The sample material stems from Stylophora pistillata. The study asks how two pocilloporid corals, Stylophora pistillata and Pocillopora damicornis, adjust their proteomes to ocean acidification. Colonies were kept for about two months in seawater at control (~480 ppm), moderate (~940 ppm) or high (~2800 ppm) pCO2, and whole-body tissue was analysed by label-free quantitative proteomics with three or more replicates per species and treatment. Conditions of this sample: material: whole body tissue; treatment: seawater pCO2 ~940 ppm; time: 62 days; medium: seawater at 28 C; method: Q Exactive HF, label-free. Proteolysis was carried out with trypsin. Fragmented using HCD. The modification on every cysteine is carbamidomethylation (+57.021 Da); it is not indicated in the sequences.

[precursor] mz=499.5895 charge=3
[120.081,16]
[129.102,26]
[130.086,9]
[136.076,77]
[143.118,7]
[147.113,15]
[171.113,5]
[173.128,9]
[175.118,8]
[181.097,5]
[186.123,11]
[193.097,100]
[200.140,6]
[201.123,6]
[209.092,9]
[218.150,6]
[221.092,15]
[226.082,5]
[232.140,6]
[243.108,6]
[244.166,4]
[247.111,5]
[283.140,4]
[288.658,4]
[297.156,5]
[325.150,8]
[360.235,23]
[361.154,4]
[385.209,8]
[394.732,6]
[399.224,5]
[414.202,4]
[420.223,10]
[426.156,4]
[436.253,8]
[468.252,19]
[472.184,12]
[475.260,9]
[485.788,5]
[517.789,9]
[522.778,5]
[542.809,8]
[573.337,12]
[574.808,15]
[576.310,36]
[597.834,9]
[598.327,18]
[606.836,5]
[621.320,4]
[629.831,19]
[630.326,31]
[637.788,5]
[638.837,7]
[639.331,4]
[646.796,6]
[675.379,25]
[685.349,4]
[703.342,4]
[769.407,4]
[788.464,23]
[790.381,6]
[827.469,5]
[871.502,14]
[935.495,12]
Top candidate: GYQNVM[Oxidation]LVTDKGR (confident)
PTMs: oxidation on M6
Formula: C63H105N19O21S
Calculated mass: 1495.7453 Da
Precursor error: +0.9 ppm
Cleavages seen: 11 of 12
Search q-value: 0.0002
Observed mass: 1495.747 Da
Order not fixed by the main ion series: G1-Y2
What each peak is:
136.076	immonium Y
173.128	internal VT-28
175.118	y(1)
186.123	internal KG
193.097	a(2)
201.123	internal VT
221.092	b(2)
232.140	y(2)
243.108	internal QN
247.111	internal VM[Oxidation]
288.658	y(5)^2
360.235	y(3)
361.154	internal NVM[Oxidation]
394.732	y(7)^2
436.253	y(8)-64^2
468.252	y(8)^2
475.260	y(4)
485.788	y(9)-64^2
517.789	y(9)^2
542.809	y(10)-64^2
574.808	y(10)^2
576.310	y(5)
606.836	y(11)-64^2
629.831	y(11)-18^2
630.326	y(11)-17^2
638.837	y(11)^2
675.379	y(6)
788.464	y(7)
871.502	y(8)-64
935.495	y(8)